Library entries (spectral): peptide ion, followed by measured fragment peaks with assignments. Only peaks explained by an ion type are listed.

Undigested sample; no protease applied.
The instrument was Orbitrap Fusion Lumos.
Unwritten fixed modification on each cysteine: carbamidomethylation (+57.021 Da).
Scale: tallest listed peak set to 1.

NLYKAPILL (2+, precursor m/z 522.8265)
mz=132.102; relInt=0.73; annotation=y1
mz=136.075; relInt=0.19; annotation=immonium Y
mz=200.139; relInt=0.72; annotation=a2
mz=228.134; relInt=0.26; annotation=b2
mz=245.185; relInt=0.39; annotation=y2
mz=391.196; relInt=0.20; annotation=b3
mz=410.275; relInt=0.22; annotation=internal KAPI
mz=455.320; relInt=0.28; annotation=y4
mz=590.328; relInt=0.43; annotation=b5
mz=687.381; relInt=0.60; annotation=b6
mz=800.465; relInt=1.00; annotation=b7
mz=817.518; relInt=0.63; annotation=y7
How sure: confident, 99%

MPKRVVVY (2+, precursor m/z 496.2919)
mz=104.053; relInt=0.12; annotation=immonium M
mz=136.076; relInt=0.04; annotation=immonium Y
mz=182.081; relInt=0.11; annotation=y1
mz=201.105; relInt=0.02; annotation=a2
mz=281.149; relInt=0.06; annotation=y2
mz=483.338; relInt=0.01; annotation=internal KRVV
mz=513.295; relInt=0.02; annotation=b4
mz=580.392; relInt=0.16; annotation=internal PKRVV
mz=584.368; relInt=0.03; annotation=a5
mz=612.363; relInt=0.03; annotation=b5
mz=635.386; relInt=0.04; annotation=y5
mz=679.460; relInt=0.43; annotation=internal PKRVVV
mz=683.438; relInt=0.19; annotation=a6
mz=711.432; relInt=0.29; annotation=b6
mz=763.481; relInt=0.20; annotation=y6
mz=782.505; relInt=0.30; annotation=a7
mz=810.500; relInt=0.31; annotation=b7
mz=860.533; relInt=1.00; annotation=y7
mz=991.572; relInt=0.53; annotation=prec
How sure: confident, 99%

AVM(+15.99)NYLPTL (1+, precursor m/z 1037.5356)
mz=171.112; relInt=0.11; annotation=b2
mz=318.147; relInt=0.48; annotation=b3
mz=330.202; relInt=0.28; annotation=y3
mz=361.152; relInt=0.21; annotation=internal VM(+15.99)N
mz=368.189; relInt=0.12; annotation=b4-CH4SO
mz=391.196; relInt=0.14; annotation=internal NYL
mz=404.194; relInt=0.11; annotation=a4
mz=415.164; relInt=0.17; annotation=b4-NH3
mz=425.148; relInt=0.91; annotation=internal M(+15.99)NY
mz=432.189; relInt=0.42; annotation=b4
mz=524.218; relInt=0.19; annotation=internal VM(+15.99)NY
mz=531.255; relInt=0.27; annotation=b5-CH4SO
mz=538.232; relInt=0.21; annotation=internal M(+15.99)NYL
mz=567.257; relInt=0.45; annotation=a5
mz=578.225; relInt=0.19; annotation=b5-NH3
mz=595.253; relInt=1.00; annotation=b5
mz=644.337; relInt=0.20; annotation=b6-CH4SO
mz=691.308; relInt=0.15; annotation=b6-NH3
mz=708.339; relInt=0.10; annotation=b6
How sure: confident, 99%

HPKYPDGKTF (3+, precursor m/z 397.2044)
mz=110.071; relInt=1.00; annotation=immonium H
mz=120.080; relInt=0.40; annotation=immonium F
mz=136.075; relInt=0.33; annotation=immonium Y
mz=166.086; relInt=0.17; annotation=y1
mz=185.091; relInt=0.04; annotation=internal PD-CO
mz=213.087; relInt=0.06; annotation=internal PD
mz=226.154; relInt=0.28; annotation=internal PK
mz=235.118; relInt=0.26; annotation=b2
mz=254.636; relInt=0.04; annotation=b4-H2O²⁺
mz=267.132; relInt=0.11; annotation=y2
mz=270.107; relInt=0.05; annotation=internal PDG
mz=301.149; relInt=0.07; annotation=internal DGK
mz=345.202; relInt=0.21; annotation=b3-H2O
mz=389.216; relInt=0.21; annotation=internal PKY
mz=402.196; relInt=0.08; annotation=internal DGKT
mz=452.249; relInt=0.07; annotation=y4
mz=499.249; relInt=0.09; annotation=internal PDGKT
mz=508.265; relInt=0.06; annotation=b4-H2O
mz=567.276; relInt=0.10; annotation=y5
mz=664.328; relInt=0.44; annotation=y6
mz=827.389; relInt=0.15; annotation=y7
How sure: confident, 99%